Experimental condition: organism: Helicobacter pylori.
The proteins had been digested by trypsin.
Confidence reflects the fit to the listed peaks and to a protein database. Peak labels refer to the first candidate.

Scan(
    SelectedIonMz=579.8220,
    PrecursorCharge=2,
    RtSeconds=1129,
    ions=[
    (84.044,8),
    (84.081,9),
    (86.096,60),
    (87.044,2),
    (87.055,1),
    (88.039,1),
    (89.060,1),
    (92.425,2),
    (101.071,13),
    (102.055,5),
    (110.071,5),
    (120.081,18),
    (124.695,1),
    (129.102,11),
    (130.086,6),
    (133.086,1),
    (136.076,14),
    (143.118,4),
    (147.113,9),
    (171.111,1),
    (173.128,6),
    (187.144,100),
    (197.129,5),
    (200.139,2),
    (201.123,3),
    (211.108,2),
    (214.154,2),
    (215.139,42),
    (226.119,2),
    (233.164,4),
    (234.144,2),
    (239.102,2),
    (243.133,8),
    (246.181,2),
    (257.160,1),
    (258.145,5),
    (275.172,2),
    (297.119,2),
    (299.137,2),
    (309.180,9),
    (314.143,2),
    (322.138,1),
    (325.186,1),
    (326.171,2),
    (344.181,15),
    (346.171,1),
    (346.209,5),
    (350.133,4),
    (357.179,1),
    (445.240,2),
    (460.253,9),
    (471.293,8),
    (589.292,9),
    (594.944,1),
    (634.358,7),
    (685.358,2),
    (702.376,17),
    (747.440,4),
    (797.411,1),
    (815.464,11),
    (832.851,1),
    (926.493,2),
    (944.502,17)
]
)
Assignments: 147.113 [y1 +K]; 275.172 [y2 +Q]; 346.209 [y3 +A]; 460.253 [y4 +N]; 589.292 [y5 +E]; 702.376 [y6 +L]; 815.464 [y7 +I]; 944.502 [y8 +E]; 215.139 [b2 +TL]; 344.181 [b3 +E]; 129.102 [y1-H2O]; 130.086 [y1-NH3]; 257.160 [y2-H2O]; 258.145 [y2-NH3]; 685.358 [y6-NH3]; 926.493 [y8-H2O]; 197.129 [b2-H2O]; 326.171 [b3-H2O]; 187.144 [a2]; 243.133 [internal-LE]; 314.143 [internal-NAQ]; 357.179 [internal-LEN]; 84.044 [Imm-E-H2O]; 84.081 [Imm-K-NH3]; 86.096 [Imm-L/I]; 87.055 [Imm-N]; 101.071 [Imm-Q]; 102.055 [Imm-E]
Peptide candidates:
1) TLEILENAQK (prob. 99%)
Modifications: none | Formula: C50H87N13O18 | Calculated monoisotopic mass: 1157.6292 Da | Error: +0.2 ppm | Explained intensity: 76% | Cleavages seen: 8 of 9 | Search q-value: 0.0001 | Neutral mass: 1157.629 Da | Stretches of unproven order: T1-L2